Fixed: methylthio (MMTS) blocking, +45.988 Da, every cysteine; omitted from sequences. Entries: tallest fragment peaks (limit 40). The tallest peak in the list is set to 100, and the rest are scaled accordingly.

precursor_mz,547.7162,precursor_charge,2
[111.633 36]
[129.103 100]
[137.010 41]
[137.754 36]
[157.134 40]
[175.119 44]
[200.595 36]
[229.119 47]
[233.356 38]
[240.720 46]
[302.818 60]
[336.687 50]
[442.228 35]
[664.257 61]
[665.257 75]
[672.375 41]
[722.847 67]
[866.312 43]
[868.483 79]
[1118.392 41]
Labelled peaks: 175.119 y1; 229.119 b2; 664.257 y5; 866.312 y7
Plausible peptides:
* LDDSPDQCR	0.90
Modified residues: only the fixed ones
Molecular formula: C41H67N13O18S2
Calculated monoisotopic mass: 1093.4168 Da
Share of listed intensity explained: 19%
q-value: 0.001
Source protein: Ankyrin-3 (ANK3, Q12955)
Location: 4226-4234
Measured neutral mass: 1093.418 Da
Stretches of unproven order: L1-D2, D3-S4, P5-C8

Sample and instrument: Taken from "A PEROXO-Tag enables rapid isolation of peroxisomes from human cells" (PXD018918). Taxon: Homo sapiens. The sample: strain: HEK293T; material: whole-cell lysate; extract: none (whole-cell digest); pool: Control-PEROXO and HA-PEROXO cells combined, high pH fractionated. Proteins were proteolysed with trypsin. The mass spectrometer was Q Exactive HF-X.